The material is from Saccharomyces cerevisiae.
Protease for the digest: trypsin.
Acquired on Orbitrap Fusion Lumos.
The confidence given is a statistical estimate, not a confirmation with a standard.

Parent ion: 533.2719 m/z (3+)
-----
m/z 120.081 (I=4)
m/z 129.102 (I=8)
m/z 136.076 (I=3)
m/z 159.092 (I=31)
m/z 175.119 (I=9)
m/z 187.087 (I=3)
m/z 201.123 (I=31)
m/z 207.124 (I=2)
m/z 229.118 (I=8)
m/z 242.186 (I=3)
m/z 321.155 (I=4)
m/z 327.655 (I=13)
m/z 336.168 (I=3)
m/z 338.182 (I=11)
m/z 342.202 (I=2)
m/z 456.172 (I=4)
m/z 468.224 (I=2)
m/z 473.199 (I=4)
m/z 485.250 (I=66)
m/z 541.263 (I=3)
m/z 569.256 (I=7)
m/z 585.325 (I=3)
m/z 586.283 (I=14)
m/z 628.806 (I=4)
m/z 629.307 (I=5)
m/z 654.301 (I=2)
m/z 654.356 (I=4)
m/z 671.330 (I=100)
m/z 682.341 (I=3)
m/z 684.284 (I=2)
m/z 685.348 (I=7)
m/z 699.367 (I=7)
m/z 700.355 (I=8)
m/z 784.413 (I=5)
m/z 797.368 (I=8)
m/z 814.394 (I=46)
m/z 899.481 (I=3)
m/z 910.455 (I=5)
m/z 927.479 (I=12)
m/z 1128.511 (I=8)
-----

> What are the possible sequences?
DILKDDNIWFYR
How sure: 0.99

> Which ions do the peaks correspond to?
671.330	y4
485.250	y3
814.394	b7
201.123	a2
159.092	immonium W
327.655	y4-NH3 2+
927.479	b8
338.182	y2
175.119	y1
1128.511	y8
700.355	b6
797.368	b7-NH3
229.118	b2
685.348	y10 2+
784.413	y5
910.455	b8-NH3
629.307	y9 2+ isotope
473.199	int(KDDN)
321.155	y2-NH3
628.806	y9 2+
120.081	immonium F
336.168	y4 2+
682.341	b6-H2O
899.481	a8
242.186	int(LK)
585.325	b5
136.076	immonium Y
468.224	y3-NH3
342.202	b3
654.301	y4-NH3

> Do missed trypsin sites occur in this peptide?
1 altogether: after K4.